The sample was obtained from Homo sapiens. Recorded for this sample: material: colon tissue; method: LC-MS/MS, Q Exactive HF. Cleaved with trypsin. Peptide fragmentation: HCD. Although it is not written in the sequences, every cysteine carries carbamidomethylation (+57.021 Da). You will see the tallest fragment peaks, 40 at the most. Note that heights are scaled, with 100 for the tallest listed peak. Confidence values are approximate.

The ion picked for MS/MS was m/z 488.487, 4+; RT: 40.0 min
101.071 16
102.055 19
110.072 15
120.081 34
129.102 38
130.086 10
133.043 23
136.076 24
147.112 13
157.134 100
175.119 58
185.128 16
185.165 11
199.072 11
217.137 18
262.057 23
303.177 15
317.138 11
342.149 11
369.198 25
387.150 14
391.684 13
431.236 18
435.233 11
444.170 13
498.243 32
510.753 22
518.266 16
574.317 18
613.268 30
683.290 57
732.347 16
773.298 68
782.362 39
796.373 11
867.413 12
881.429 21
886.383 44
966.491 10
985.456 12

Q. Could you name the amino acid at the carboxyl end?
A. The residue is arginine (R).

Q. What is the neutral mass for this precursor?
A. 1949.919 Da, i.e. (m/z − 1.00728) × 4.

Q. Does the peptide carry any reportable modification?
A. The answer is no.

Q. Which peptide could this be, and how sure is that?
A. ALCRPGPDVVICDEGHR [almost certain]

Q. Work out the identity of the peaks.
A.
102.055 immonium E
110.072 immonium H
133.043 immonium C(cam)
157.134 a2
175.119 y1
185.128 b2
317.138 internal-CR
369.198 y3
387.150 y6^2
498.243 y4
613.268 y5
773.298 y6
867.413 b8
886.383 y7
985.456 y8

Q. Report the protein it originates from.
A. Helicase ARIP4 (RAD54L2, Q9Y4B4), residues 451 to 467.

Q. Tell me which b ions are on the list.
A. b2 and b8.

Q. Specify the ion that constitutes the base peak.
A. m/z 157.134 represents a2, namely the first 2 residues (AL), charge 1+, minus CO.